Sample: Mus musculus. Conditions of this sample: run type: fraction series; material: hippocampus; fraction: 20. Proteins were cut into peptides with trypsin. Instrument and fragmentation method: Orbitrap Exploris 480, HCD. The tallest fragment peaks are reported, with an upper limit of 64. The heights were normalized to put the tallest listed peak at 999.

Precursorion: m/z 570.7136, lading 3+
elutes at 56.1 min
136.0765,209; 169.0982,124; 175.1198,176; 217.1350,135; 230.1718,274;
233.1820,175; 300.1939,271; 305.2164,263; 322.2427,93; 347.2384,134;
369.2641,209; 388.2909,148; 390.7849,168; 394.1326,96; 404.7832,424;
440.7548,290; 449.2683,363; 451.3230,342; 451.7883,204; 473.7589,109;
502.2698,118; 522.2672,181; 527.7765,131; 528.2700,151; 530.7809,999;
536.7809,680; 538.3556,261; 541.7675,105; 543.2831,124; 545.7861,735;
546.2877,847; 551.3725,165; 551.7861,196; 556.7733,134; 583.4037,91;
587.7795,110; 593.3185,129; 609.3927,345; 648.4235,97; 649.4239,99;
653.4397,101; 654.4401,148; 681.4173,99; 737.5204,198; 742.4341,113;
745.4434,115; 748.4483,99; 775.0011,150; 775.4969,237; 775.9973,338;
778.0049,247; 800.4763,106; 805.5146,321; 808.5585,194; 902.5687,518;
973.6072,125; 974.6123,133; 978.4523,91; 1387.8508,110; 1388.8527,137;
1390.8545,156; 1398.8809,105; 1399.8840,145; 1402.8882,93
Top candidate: [TMTpro]-K[TMTpro]APPVASK[TMTpro] [99%]
PTMs: a TMTpro tag on the N-terminus, a TMTpro tag on K1 and a TMTpro tag on K8
Theoretical neutral mass: 1709.1021 Da
Cleavages seen: 6 of 7
Residues the ladder does not order: P4-V5
Peak annotations: cleaved tag = 305.22; b1++ = 369.26; b2++ = 404.78; y1 = 451.32; y6++ = 451.79; y2 = 538.36; b5++ = 551.37; y3 = 609.39; b1 = 737.52; y5 = 805.51; b2 = 808.56; y6 = 902.57; y7 = 973.61; y7 iso1 = 974.61